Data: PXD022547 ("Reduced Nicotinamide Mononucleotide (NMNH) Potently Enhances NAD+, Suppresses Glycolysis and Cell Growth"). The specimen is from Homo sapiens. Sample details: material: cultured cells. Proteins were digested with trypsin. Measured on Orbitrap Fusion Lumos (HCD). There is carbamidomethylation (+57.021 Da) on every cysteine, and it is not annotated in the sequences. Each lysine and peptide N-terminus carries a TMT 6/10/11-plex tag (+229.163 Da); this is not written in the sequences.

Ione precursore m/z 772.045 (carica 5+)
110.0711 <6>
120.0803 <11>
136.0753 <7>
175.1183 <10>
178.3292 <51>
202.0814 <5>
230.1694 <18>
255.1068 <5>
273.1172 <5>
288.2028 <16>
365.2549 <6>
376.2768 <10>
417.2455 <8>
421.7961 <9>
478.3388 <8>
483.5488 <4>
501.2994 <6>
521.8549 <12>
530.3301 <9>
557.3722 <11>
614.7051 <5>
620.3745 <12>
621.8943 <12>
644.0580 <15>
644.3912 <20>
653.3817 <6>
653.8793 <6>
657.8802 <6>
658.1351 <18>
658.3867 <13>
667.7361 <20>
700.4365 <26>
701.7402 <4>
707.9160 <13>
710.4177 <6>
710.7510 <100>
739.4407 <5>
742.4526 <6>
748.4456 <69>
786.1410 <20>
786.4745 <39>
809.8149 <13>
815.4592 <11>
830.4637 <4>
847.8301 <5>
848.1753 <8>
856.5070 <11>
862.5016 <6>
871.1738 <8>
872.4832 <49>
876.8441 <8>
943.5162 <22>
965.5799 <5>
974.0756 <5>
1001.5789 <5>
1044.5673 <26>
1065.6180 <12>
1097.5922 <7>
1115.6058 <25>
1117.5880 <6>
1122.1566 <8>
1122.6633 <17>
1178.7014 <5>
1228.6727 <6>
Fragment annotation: y1 (175.1183); int(NS) (202.0814); tag ion (230.1694); int(ANS-18) (255.1068); int(ANS) (273.1172); y2 (288.2028); b3^2 (365.2549); y3 (417.2455); b4^2 (421.7961); b5^2 (478.3388); b6^2 (521.8549); y4 (530.3301); b7^2 (557.3722); b12^3 (620.3745); b8^2 (621.8943); b13^3 (644.0580); b13^3 isotope (644.3912); b14^3 (667.7361); y6 (700.4365); b10^2 (707.9160); b15^3 (710.7510); b16^3 (748.4456); b17^3 (786.1410); b17^3 isotope (786.4745); b18^3 (809.8149); y7 (815.4592); b19^3 (847.8301); y8 (872.4832); b20^3 (876.8441); y9 (943.5162); b13^2 (965.5799); y10 (1044.5673); b15^2 (1065.6180); y11-18 (1097.5922); y11 (1115.6058); b16^2 (1122.1566); b16^2 isotope (1122.6633); b17^2 (1178.7014)
Top hit: KAAIISAEGDSKAAELIANSLATAGDGLIELR
Conf.: 0.99
Modifications: only the fixed ones
Elemental formula: C160[13C]12H294N41[15N]3O54
Theoretical neutral mass: 3855.1926 Da
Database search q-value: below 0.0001
Species: Homo sapiens
Neutral mass: 3855.189 Da
Stretches of unproven order: K1-A3, G9-D10, S11-K12, G27-L28